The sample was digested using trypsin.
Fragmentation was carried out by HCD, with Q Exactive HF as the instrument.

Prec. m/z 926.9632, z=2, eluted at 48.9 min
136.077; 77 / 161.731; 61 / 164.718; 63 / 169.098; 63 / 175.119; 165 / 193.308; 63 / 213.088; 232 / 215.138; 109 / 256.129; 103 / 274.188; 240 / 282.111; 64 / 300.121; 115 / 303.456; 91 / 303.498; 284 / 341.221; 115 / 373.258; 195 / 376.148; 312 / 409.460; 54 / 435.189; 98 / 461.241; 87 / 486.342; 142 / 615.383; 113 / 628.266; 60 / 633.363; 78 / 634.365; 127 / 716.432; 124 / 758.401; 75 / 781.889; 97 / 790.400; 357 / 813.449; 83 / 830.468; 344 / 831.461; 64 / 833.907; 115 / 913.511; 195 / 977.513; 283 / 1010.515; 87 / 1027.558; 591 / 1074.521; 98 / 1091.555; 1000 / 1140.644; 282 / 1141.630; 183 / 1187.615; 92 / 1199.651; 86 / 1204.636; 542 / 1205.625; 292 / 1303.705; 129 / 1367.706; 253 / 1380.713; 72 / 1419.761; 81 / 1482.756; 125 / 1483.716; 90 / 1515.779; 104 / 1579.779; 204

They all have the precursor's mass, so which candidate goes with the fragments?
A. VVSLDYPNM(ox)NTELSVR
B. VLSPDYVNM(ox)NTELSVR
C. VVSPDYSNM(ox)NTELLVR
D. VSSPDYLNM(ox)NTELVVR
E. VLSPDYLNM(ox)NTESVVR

Answer: D
Count the b and y ions that match: 2 for A, 2 for B, 2 for C, 14 for D and 3 for E.

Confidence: confident
Peak labels:
- imm. Y, 136.08
- b2-H2O+, 169.10
- y1+, 175.12
- internal PD, 213.09
- b3-H2O+, 256.13
- y2+, 274.19
- internal SPD-H2O, 282.11
- internal SPD, 300.12
- y3+, 373.26
- internal PDY, 376.15
- y4+, 486.34
- y5+, 615.38
- y6+, 716.43
- y13-CH4SO++, 758.40
- y13-NH3++, 781.89
- y13++, 790.40
- y7-NH3+, 813.45
- y7+, 830.47
- y14++, 833.91
- y8-CH4SO+, 913.51
- y8+, 977.51
- y9-CH4SO+, 1027.56
- y9-NH3+, 1074.52
- y9+, 1091.56
- y10-CH4SO+, 1140.64
- y10-NH3+, 1187.62
- y10+, 1204.64
- y11-CH4SO+, 1303.71
- y11+, 1367.71
- y13-CH4SO+, 1515.78
- y13+, 1579.78